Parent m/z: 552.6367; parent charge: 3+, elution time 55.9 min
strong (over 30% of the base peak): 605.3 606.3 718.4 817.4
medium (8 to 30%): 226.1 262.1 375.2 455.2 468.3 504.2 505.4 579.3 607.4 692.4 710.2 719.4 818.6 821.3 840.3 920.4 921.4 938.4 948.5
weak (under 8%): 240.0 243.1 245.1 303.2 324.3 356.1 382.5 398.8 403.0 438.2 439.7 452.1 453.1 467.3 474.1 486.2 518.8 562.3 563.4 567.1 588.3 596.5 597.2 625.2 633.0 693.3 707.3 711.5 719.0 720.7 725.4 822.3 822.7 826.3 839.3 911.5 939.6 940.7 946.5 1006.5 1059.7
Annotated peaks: 262.1 is y2 | 375.2 is y3 | 504.2 is y4 | 605.3 is y5 | 718.4 is y6 | 817.4 is y7 | 946.5 is y8 | 597.2 is b5 | 710.2 is b6 | 839.3 is b7 | 938.4 is b8 | 245.1 is y2-NH3 | 486.2 is y4-H2O | 240.0 is b2-H2O | 579.3 is b5-H2O | 692.4 is b6-H2O | 920.4 is b8-H2O | 921.4 is b8-NH3 | 606.3 is y5 isotope | 818.6 is y7 isotope | 939.6 is b8 isotope
Proposed peptides: {"EKNPQLEVITELSR": "99%"}
Elemental formula: C71H122N20O25
Calculated mass: 1654.8890 Da
Precursor mass error: -0.4 ppm
Share of listed intensity explained: 58%
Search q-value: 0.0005

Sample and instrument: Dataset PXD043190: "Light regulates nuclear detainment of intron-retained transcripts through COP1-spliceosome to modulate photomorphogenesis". Organism: Arabidopsis thaliana. Sample conditions: genotype: DCS6 overexpression (YFP tag); treatment: immunoprecipitation bait DCS6 (YFP tag). The digestion used trypsin. Acquired on Orbitrap Fusion with HCD. The fragment scans are low resolution (about ±0.5 m/z).